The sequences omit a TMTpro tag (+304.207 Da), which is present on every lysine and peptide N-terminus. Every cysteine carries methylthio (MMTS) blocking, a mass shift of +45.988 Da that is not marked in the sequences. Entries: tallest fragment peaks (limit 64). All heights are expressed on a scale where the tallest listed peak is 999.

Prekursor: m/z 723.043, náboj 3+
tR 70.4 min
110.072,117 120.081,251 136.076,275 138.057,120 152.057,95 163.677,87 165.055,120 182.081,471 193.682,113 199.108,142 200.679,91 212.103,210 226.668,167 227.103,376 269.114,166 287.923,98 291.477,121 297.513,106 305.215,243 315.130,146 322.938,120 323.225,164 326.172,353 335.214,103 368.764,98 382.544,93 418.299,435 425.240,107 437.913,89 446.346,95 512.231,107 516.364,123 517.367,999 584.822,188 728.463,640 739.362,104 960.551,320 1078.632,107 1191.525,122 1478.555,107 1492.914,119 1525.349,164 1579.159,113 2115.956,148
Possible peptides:
- LVPNMTPEVVGEQVTSY - 0.90
Mods: only the fixed ones
Theoretical neutral mass: 2166.1203 Da
Bond coverage: 6 of 16
Protein match: Cytosolic non-specific dipeptidase (CNDP2, Q96KP4)
Residues: 344-360
Protein's organism: Homo sapiens
Neutral mass: 2166.107 Da
Ions assigned:
- immonium Y, 136.076
- y1, 182.081
- y2, 269.114
- intact tag, 305.215
- GEQ internal, 315.130
- PEV internal, 326.172
- b1, 418.299
- PEVV internal, 425.240
- b2, 517.367
- b4, 728.463
- b6, 960.551

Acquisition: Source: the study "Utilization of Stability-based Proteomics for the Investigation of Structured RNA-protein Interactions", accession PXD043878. Sample: Homo sapiens. Sample details: strain: LNCaP; material: nuclear lysate. Digestion was done with trypsin. The spectra come from Orbitrap Exploris 480, and fragmentation was by HCD.